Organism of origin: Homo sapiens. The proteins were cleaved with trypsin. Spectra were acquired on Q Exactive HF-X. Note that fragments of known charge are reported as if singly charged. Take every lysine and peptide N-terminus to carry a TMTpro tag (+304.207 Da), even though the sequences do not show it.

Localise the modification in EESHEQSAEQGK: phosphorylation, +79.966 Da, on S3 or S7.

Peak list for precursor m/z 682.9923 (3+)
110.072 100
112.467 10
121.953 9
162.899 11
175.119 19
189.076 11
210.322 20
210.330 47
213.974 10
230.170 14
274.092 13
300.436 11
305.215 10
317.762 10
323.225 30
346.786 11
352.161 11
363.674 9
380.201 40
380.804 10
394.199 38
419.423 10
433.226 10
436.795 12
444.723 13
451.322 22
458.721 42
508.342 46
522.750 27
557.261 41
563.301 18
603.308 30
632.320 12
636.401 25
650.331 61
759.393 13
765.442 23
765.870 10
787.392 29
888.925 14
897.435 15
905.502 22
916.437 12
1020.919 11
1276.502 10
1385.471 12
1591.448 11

For b4^2+ at 394.199, b5^2+ at 458.721 and b4 at 787.392, S7 gives a match and placement on S3 gives none. Modification site S7, peptide EESHEQS(ph)AEQGK.

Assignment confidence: firm
Fragment ions: 451.322 [y1], 508.342 [y2], 636.401 [y3], 765.442 [y4], 563.301 [b2], 650.331 [b3], 787.392 [b4], 394.199 [b4^2+], 916.437 [b5], 458.721 [b5^2+], 522.750 [b6^2+], 905.502 [y6-H3PO4], 632.320 [b3-H2O], 557.261 [b7-H3PO4^2+], 759.393 [a4], 110.072 [imm. H], 305.215 [cleaved tag]